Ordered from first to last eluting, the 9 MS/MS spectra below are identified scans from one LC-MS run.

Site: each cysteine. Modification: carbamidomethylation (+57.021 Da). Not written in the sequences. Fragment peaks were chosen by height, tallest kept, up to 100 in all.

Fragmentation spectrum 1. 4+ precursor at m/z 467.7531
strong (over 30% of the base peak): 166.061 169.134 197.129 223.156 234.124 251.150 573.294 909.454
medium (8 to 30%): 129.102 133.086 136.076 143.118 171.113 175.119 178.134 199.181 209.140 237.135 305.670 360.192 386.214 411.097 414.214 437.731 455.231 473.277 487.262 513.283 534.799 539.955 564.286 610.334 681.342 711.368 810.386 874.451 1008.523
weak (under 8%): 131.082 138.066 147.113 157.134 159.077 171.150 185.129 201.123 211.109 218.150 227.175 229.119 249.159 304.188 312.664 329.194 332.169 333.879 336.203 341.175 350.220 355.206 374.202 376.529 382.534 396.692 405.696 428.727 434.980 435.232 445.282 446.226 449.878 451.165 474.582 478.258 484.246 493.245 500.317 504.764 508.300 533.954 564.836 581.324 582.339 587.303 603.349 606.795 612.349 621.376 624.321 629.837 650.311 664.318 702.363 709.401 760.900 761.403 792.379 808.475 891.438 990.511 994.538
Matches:
- LHPVYIHVVEGHTGGPR (99%)
Modified residues: none
Theoretical neutral mass: 1866.9853 Da
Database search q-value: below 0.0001
Organism: Cupriavidus necator
Residues whose order the peaks leave open: L1-H2, G15-P16
Peak annotations:
* 131.082 = internal-TG-CO
* 136.076 = immonium Y
* 159.077 = internal-TG
* 169.134 = internal-PV-CO
* 175.119 = y1
* 197.129 = internal-PV
* 201.123 = internal-VE-CO
* 209.140 = internal-HV-CO
* 211.109 = internal-VE-H2O
* 223.156 = a2
* 229.119 = internal-VE
* 237.135 = internal-HV
* 251.150 = b2
* 305.670 = b5^2
* 312.664 = y6^2
* 329.194 = y3
* 332.169 = y7-H2O^2
* 336.203 = internal-HVV
* 341.175 = y7^2
* 350.220 = internal-IHV
* 360.192 = internal-PVY
* 382.534 = y11^3
* 386.214 = y4
* 396.692 = y8-H2O^2
* 405.696 = y8^2
* 414.214 = internal-YIH
* 446.226 = y9-H2O^2
* 455.231 = y9^2
* 473.277 = internal-PVYI
* 474.582 = y13^3
* 487.262 = y5
* 504.764 = y10^2
* 513.283 = internal-VYIH
* 539.955 = y15^3
* 564.286 = y11-H2O^2
* 573.294 = y11^2
* 582.339 = a5
* 610.334 = b5
* 624.321 = y6
* 629.837 = y12^2
* 664.318 = y7-NH3
* 681.342 = y7
* 702.363 = y13-H2O^2
* 709.401 = internal-PVYIHV
* 711.368 = y13^2
* 760.900 = y14^2
* 761.403 = b14-H2O^2
* 792.379 = y8-H2O
* 810.386 = y8
* 891.438 = y9-H2O
* 909.454 = y9
* 990.511 = y10-H2O
* 1008.523 = y10

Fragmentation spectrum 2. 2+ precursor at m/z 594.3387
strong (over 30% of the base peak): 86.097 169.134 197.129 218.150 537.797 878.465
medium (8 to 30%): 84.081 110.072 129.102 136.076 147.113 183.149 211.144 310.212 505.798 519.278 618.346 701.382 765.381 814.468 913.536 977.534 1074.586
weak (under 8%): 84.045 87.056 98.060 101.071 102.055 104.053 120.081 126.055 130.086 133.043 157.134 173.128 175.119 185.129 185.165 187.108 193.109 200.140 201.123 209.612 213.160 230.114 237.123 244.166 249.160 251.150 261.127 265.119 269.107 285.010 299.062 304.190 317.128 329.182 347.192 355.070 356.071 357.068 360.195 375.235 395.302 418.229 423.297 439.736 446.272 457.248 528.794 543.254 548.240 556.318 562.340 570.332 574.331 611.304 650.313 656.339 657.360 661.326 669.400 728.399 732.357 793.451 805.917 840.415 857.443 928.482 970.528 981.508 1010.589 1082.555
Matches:
- IPVLM[Oxidation]VTAEAK (99%)
Modified residues: oxidation on M5
Theoretical neutral mass: 1186.6631 Da
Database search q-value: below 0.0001
Organism: Cupriavidus necator
Residues whose order the peaks leave open: none
Peak annotations:
* 84.045 = immonium E-H2O
* 84.081 = immonium K-NH3
* 86.097 = immonium L/I
* 102.055 = immonium E
* 104.053 = immonium M
* 129.102 = y1-H2O
* 130.086 = y1-NH3
* 147.113 = y1
* 169.134 = internal-PV-CO
* 183.149 = a2
* 185.165 = internal-VL-CO
* 197.129 = internal-PV
* 200.140 = y2-H2O
* 201.123 = y2-NH3
* 211.144 = b2
* 213.160 = internal-VL
* 218.150 = y2
* 261.127 = internal-LM[Oxidation]
* 310.212 = b3
* 329.182 = y3-H2O
* 347.192 = y3
* 360.195 = internal-VLM[Oxidation]
* 395.302 = a4
* 418.229 = y4
* 423.297 = b4
* 439.736 = y8^2
* 457.248 = internal-PVLM[Oxidation]
* 505.798 = y10-CH4SO^2
* 519.278 = y5
* 528.794 = y10-H2O^2
* 537.797 = y10^2
* 556.318 = internal-PVLM[Oxidation]V
* 562.340 = parent-CH4SO^2
* 570.332 = b5
* 618.346 = y6
* 657.360 = internal-PVLM[Oxidation]VT
* 669.400 = b6
* 701.382 = y7-CH4SO
* 765.381 = y7
* 814.468 = y8-CH4SO
* 878.465 = y8
* 913.536 = y9-CH4SO
* 970.528 = b9
* 977.534 = y9
* 1010.589 = y10-CH4SO
* 1074.586 = y10

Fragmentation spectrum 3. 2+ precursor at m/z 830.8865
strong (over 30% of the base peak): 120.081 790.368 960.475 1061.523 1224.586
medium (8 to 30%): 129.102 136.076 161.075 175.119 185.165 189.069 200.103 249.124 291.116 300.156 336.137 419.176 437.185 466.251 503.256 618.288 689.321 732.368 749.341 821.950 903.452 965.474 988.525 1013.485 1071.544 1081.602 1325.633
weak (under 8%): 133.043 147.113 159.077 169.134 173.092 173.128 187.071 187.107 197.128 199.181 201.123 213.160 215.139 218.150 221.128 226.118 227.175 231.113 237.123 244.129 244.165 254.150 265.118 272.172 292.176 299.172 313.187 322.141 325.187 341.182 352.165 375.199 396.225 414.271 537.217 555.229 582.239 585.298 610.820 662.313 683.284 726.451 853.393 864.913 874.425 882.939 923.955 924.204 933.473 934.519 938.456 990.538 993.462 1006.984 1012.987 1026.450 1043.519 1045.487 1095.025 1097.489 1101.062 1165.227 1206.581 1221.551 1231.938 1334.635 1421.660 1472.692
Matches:
- GMFTYTGLTADQAER (99%)
Modified residues: none
Theoretical neutral mass: 1659.7563 Da
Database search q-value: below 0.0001
Organism: Cupriavidus necator
Residues whose order the peaks leave open: G1-M2, A13-E14
Peak annotations:
* 120.081 = immonium F
* 136.076 = immonium Y
* 159.077 = internal-TG
* 161.075 = a2
* 173.092 = internal-TA
* 175.119 = y1
* 187.071 = internal-AD
* 189.069 = b2
* 197.128 = internal-LT-H2O
* 200.103 = internal-QA
* 215.139 = internal-LT
* 221.128 = internal-FT-CO
* 231.113 = internal-FT-H2O
* 237.123 = internal-TY-CO
* 249.124 = internal-FT
* 265.118 = internal-TY
* 322.141 = internal-YTG
* 336.137 = b3
* 375.199 = y3
* 419.176 = b4-H2O
* 437.185 = b4
* 503.256 = y4
* 582.239 = b5-H2O
* 618.288 = y5
* 683.284 = b6-H2O
* 689.321 = y6
* 790.368 = y7
* 853.393 = b8-H2O
* 903.452 = y8
* 960.475 = y9
* 1043.519 = y10-H2O
* 1061.523 = y10
* 1206.581 = y11-H2O
* 1224.586 = y11
* 1325.633 = y12
* 1472.692 = y13

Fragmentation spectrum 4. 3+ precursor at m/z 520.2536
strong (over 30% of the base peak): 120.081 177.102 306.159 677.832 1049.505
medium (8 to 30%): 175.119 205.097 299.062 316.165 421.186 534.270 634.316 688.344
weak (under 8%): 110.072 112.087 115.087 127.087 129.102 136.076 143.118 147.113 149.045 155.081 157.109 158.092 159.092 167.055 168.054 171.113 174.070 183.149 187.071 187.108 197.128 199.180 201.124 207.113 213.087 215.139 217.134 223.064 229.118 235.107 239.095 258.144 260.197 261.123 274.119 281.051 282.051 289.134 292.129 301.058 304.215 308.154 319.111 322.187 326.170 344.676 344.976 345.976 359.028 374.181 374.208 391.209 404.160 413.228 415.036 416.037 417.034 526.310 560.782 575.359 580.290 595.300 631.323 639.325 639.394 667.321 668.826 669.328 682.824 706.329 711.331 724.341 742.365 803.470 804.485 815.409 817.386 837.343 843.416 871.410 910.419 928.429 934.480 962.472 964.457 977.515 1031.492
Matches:
- GFSFRFEGPLDMR (99%)
Modified residues: none
Theoretical neutral mass: 1557.7398 Da
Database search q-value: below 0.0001
Organism: Cupriavidus necator
Residues whose order the peaks leave open: G1-F2
Peak annotations:
* 112.087 = immonium R-NH3
* 120.081 = immonium F
* 127.087 = internal-GP-CO
* 155.081 = internal-GP
* 157.109 = y1-H2O
* 158.092 = y1-NH3
* 175.119 = y1
* 177.102 = a2
* 187.071 = internal-EG
* 201.124 = internal-LD-CO
* 205.097 = b2
* 207.113 = internal-FS-CO
* 229.118 = internal-LD
* 235.107 = internal-FS
* 274.119 = b3-H2O
* 289.134 = y2-NH3
* 292.129 = b3
* 306.159 = y2
* 316.165 = y5^2
* 326.170 = internal-PLD
* 344.676 = y6^2
* 391.209 = internal-SFR
* 404.160 = y3-NH3
* 421.186 = y3
* 534.270 = y4
* 560.782 = y9^2
* 580.290 = internal-FRFE
* 595.300 = b5
* 631.323 = y5
* 634.316 = y10^2
* 668.826 = y11-H2O^2
* 669.328 = y11-H2O^2+i
* 677.832 = y11^2
* 688.344 = y6
* 742.365 = b6
* 817.386 = y7
* 843.416 = a7
* 871.410 = b7
* 910.419 = b8-H2O
* 928.429 = b8
* 964.457 = y8

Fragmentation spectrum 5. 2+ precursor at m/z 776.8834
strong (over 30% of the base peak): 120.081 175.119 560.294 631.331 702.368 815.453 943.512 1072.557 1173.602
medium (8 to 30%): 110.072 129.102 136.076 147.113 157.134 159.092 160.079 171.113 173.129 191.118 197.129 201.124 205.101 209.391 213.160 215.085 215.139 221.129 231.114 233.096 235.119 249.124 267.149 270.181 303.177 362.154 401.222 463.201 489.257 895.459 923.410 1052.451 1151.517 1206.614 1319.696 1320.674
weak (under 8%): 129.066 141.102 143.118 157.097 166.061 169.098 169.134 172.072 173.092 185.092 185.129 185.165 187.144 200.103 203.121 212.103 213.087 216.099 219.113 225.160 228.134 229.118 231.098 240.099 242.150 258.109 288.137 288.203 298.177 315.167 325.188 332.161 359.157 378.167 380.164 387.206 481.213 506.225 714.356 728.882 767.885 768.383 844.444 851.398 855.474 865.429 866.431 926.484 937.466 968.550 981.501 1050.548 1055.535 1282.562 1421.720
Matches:
- MTFTEQLAAAWQR (99%)
Modified residues: none
Theoretical neutral mass: 1551.7504 Da
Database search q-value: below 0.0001
Organism: Cupriavidus necator
Residues whose order the peaks leave open: none
Peak annotations:
* 120.081 = immonium F
* 157.134 = internal-LA-CO
* 159.092 = immonium W
* 175.119 = y1
* 185.129 = internal-LA
* 205.101 = a2
* 213.087 = internal-TE-H2O
* 215.085 = b2-H2O
* 221.129 = internal-TF-CO
* 231.098 = internal-TE
* 231.114 = internal-TF-H2O
* 233.096 = b2
* 240.099 = internal-EQ-H2O
* 242.150 = internal-QL
* 249.124 = internal-TF
* 258.109 = internal-EQ
* 303.177 = y2
* 359.157 = internal-TEQ
* 362.154 = b3-H2O
* 378.167 = internal-FTE
* 380.164 = b3
* 463.201 = b4-H2O
* 481.213 = b4
* 489.257 = y3
* 506.225 = internal-FTEQ
* 560.294 = y4
* 631.331 = y5
* 702.368 = y6
* 767.885 = parent-H2O^2
* 768.383 = parent-H2O^2+i
* 815.453 = y7
* 851.398 = b7
* 926.484 = y8-NH3
* 943.512 = y8
* 1055.535 = y9-NH3
* 1072.557 = y9
* 1173.602 = y10
* 1320.674 = y11
* 1421.720 = y12

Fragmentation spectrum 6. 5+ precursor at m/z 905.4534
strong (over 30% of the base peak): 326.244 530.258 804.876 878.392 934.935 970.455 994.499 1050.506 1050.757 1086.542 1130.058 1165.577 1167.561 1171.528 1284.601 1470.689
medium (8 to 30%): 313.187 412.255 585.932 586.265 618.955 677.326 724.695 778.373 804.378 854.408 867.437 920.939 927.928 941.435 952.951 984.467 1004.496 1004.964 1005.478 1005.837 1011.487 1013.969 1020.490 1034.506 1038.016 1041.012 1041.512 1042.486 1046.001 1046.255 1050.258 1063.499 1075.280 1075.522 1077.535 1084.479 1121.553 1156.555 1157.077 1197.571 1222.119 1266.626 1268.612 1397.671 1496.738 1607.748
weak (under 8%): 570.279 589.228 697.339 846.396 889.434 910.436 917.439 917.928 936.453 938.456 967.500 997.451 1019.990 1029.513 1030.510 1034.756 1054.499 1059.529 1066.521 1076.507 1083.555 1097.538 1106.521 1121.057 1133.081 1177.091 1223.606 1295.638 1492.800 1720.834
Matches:
- LIVPGFIDTHVHYPQTDM[Oxidation]IASPSPGLLHWLETYTFPEER (99%)
Modified residues: oxidation on M18
Theoretical neutral mass: 4522.2308 Da
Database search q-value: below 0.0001
Organism: Cupriavidus necator
Residues whose order the peaks leave open: L1-V3, P4-Y13, P14-D17, P24-L26, P36-R39
Peak annotations:
* 326.244 = b3
* 530.258 = y4
* 586.265 = y9^2
* 589.228 = internal-PQTDM[Oxidation]
* 677.326 = y5
* 724.695 = y18^3
* 778.373 = y6
* 804.378 = y12^2
* 941.435 = y7
* 967.500 = b17^2
* 994.499 = y16^2
* 1038.016 = y17^2
* 1041.012 = b18^2
* 1041.512 = b18^2+i
* 1042.486 = y8
* 1077.535 = y18-H2O^2
* 1086.542 = y18^2
* 1121.057 = y19-H2O^2
* 1121.553 = y19-NH3^2
* 1130.058 = y19^2
* 1133.081 = b20^2
* 1165.577 = y20^2
* 1171.528 = y9
* 1222.119 = y21^2
* 1284.601 = y10
* 1295.638 = y22^2
* 1470.689 = y11
* 1492.800 = b13
* 1607.748 = y12
* 1720.834 = y13

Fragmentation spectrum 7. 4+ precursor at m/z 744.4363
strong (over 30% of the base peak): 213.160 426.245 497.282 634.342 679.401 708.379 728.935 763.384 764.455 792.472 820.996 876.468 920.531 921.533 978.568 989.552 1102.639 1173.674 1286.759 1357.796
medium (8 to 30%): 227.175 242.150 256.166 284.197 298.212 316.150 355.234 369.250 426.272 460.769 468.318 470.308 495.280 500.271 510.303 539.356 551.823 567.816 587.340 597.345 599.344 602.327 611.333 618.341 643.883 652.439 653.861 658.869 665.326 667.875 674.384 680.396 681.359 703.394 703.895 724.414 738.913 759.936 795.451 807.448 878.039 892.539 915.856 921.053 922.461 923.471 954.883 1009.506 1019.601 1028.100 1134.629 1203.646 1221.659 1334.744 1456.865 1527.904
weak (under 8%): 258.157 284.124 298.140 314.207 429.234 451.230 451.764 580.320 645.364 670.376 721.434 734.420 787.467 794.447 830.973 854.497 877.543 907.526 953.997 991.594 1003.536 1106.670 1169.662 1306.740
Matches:
- LVTRPPGAQVDSLLAVALALLLEHAPGPR (99%)
Modified residues: none
Theoretical neutral mass: 2973.7128 Da
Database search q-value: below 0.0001
Organism: Cupriavidus necator
Residues whose order the peaks leave open: L1-V2, P5-G7, P26-R29
Peak annotations:
* 213.160 = b2
* 227.175 = internal-LL
* 242.150 = internal-AVA
* 256.166 = internal-ALA
* 258.157 = internal-TR
* 284.197 = internal-LAV
* 298.140 = internal-DSL-H2O
* 298.212 = internal-LLA
* 314.207 = b3
* 316.150 = internal-DSL
* 355.234 = internal-LAVA
* 369.250 = internal-ALAL
* 426.245 = y4
* 429.234 = internal-DSLL
* 451.230 = internal-LEHA
* 451.764 = b9-H2O^2
* 460.769 = b9^2
* 470.308 = b4
* 495.280 = y9^2
* 497.282 = y5
* 510.303 = b10^2
* 551.823 = y10^2
* 567.816 = b11^2
* 587.340 = y11^2
* 602.327 = b12-H2O^2
* 611.333 = b12^2
* 634.342 = y6
* 643.883 = y12^2
* 658.869 = b13-H2O^2
* 667.875 = b13^2
* 679.401 = y13^2
* 721.434 = b7
* 724.414 = b14^2
* 728.935 = y14^2
* 759.936 = b15^2
* 763.384 = y7
* 764.455 = y15^2
* 792.472 = b8
* 820.996 = y16^2
* 876.468 = y8
* 877.543 = y17^2
* 878.039 = y17^2+i
* 892.539 = a9
* 920.531 = b9
* 921.053 = y18^2
* 921.533 = y27^3
* 978.568 = y19^2
* 989.552 = y9
* 1019.601 = b10
* 1028.100 = y20^2
* 1102.639 = y10
* 1106.670 = b22^2
* 1134.629 = b11
* 1173.674 = y11
* 1203.646 = b12-H2O
* 1221.659 = b12
* 1286.759 = y12
* 1306.740 = a13
* 1334.744 = b13
* 1357.796 = y13
* 1456.865 = y14
* 1527.904 = y15

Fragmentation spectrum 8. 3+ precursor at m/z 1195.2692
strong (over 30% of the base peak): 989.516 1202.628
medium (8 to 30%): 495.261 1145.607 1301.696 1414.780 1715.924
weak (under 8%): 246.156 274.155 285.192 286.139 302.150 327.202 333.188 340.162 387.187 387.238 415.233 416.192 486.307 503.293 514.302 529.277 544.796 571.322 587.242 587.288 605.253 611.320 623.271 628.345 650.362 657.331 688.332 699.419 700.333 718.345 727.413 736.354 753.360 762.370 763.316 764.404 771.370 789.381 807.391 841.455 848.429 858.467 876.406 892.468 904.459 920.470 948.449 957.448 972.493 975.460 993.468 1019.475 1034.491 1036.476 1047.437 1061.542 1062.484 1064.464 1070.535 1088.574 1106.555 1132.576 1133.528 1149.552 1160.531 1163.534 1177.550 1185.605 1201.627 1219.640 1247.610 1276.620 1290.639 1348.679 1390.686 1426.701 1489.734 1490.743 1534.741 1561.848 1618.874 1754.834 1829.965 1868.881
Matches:
- TTTTSMLAWILEDAGYNPGFLVGGVPQNFGISAR (99%)
Modified residues: none
Theoretical neutral mass: 3582.7817 Da
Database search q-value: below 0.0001
Organism: Cupriavidus necator
Residues whose order the peaks leave open: T1-M6, D13-A14, G15-Y16, G30-I31, A33-R34
Peak annotations:
* 246.156 = y2
* 286.139 = b3-H2O
* 302.150 = internal-PGF
* 327.202 = internal-LVGG
* 333.188 = y3
* 340.162 = internal-PQN
* 387.187 = b4-H2O
* 415.233 = internal-PGFL
* 416.192 = internal-NPGF
* 495.261 = y9^2
* 503.293 = y5
* 514.302 = internal-PGFLV
* 544.796 = y10^2
* 571.322 = internal-PGFLVG
* 623.271 = b6
* 650.362 = y6
* 657.331 = internal-PQNFGI
* 718.345 = b7-H2O
* 736.354 = b7
* 764.404 = y7
* 789.381 = b8-H2O
* 807.391 = b8
* 858.467 = y17^2
* 892.468 = y8
* 972.493 = y9-NH3
* 975.460 = b9-H2O
* 989.516 = y9
* 993.468 = b9
* 1106.555 = b10
* 1145.607 = y11
* 1185.605 = y12-NH3
* 1201.627 = b11-H2O
* 1202.628 = y12
* 1219.640 = b11
* 1301.696 = y13
* 1348.679 = b12
* 1414.780 = y14
* 1534.741 = b14
* 1561.848 = y15
* 1618.874 = y16
* 1715.924 = y17
* 1754.834 = b16
* 1829.965 = y18
* 1868.881 = b17

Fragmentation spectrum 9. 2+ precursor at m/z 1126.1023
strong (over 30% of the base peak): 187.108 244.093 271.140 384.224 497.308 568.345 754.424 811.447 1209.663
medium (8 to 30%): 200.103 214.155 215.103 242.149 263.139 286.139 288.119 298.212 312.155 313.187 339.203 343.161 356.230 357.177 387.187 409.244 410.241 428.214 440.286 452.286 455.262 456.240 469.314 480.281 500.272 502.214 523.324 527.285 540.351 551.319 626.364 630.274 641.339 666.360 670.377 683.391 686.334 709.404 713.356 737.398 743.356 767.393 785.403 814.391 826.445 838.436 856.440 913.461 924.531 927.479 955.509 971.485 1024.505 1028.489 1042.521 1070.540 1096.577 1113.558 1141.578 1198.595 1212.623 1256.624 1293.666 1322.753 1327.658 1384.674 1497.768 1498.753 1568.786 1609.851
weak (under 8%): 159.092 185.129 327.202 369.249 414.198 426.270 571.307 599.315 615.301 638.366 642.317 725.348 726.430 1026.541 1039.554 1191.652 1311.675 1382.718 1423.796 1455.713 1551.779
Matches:
- AAQLLAWGLDGLITDAVDQIAP (99%)
Modified residues: none
Theoretical neutral mass: 2250.1896 Da
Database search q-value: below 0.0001
Organism: Cupriavidus necator
Residues whose order the peaks leave open: A1-Q3, D15-A16, V17-I20, A21-P22
Peak annotations:
* 159.092 = immonium W
* 185.129 = internal-LA
* 187.108 = y2
* 200.103 = internal-AQ
* 214.155 = internal-QL-CO
* 215.103 = internal-VD
* 242.149 = internal-QL
* 244.093 = internal-DQ
* 271.140 = b3
* 286.139 = internal-GLD
* 288.119 = internal-TDA
* 298.212 = internal-LLA
* 313.187 = internal-AQL
* 343.161 = internal-VDQ
* 356.230 = a4
* 357.177 = internal-DQI
* 384.224 = b4
* 387.187 = internal-TDAV
* 410.241 = y4-H2O
* 414.198 = internal-AVDQ
* 426.270 = internal-AQLL
* 428.214 = internal-DQIA
* 469.314 = a5
* 480.281 = b5-NH3
* 497.308 = b5
* 540.351 = a6
* 551.319 = b6-NH3
* 568.345 = b6
* 726.430 = a7
* 737.398 = b7-NH3
* 754.424 = b7
* 811.447 = b8
* 924.531 = b9
* 1039.554 = b10
* 1096.577 = b11
* 1191.652 = b12-H2O
* 1209.663 = b12
* 1322.753 = b13
* 1423.796 = b14
* 1497.768 = y15
* 1609.851 = b16

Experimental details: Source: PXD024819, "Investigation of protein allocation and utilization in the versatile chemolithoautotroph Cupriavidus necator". This sample is of Cupriavidus necator H16 origin. Recorded for this sample: strain: H16 (DSM 428); genome: GCA_000009285.2; material: whole cells; setting: chemostat steady state; medium: minimal medium, ammonium limitation (fructose carbon source); dilution rate: 0.20 per hour. The protein sample was treated with trypsin for digestion. Spectra were recorded on Q Exactive HF using HCD fragmentation.